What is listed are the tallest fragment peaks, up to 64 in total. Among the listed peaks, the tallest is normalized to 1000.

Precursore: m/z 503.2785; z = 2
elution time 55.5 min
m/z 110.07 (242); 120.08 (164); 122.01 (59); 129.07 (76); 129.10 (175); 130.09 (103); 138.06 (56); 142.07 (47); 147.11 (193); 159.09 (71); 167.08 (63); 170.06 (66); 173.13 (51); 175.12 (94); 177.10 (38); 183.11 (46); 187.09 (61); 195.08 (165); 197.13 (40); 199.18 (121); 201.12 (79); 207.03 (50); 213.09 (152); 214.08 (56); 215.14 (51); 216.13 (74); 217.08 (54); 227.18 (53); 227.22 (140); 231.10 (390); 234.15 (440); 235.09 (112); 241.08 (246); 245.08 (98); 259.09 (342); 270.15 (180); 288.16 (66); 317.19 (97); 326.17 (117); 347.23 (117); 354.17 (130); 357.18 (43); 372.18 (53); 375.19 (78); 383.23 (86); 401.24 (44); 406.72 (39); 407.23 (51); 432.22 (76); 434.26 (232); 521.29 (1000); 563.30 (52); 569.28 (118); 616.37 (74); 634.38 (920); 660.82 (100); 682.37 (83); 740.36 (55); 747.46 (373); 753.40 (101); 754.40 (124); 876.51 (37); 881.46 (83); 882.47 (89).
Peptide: EEILSSLSK, confident, 99%
Monoisotopic mass: 1004.5390 Da
Precursor mass error: +3.4 ppm
Explained intensity: 65%
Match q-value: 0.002
From protein: Probable ATP-dependent RNA helicase DDX6 (ddx6, A0AC58HUN9)
Protein's organism: Danio rerio
Order not fixed by the main ion series: none
Matched peaks: 129.10 is y1-H2O | 130.09 is y1-NH3 | 147.11 is y1 | 173.13 is int(LS-CO) | 183.11 is int(LS-H2O) | 199.18 is int(IL-CO) | 201.12 is int(LS) | 216.13 is y2-H2O | 227.18 is int(IL) | 231.10 is a2 | 234.15 is y2 | 241.08 is b2-H2O | 259.09 is b2 | 270.15 is int(LSS-H2O) | 288.16 is int(LSS) | 347.23 is y3 | 354.17 is b3-H2O | 372.18 is b3 | 375.19 is int(SSLS) | 401.24 is int(ILSS) | 434.26 is y4 | 521.29 is y5 | 616.37 is y6-H2O | 634.38 is y6 | 747.46 is y7 | 754.40 is b7-H2O | 876.51 is y8

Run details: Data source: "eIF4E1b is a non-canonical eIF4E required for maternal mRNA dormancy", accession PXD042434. The biological material was derived from Danio rerio. Enzyme used for proteolysis: trypsin. Peptides were fragmented with HCD.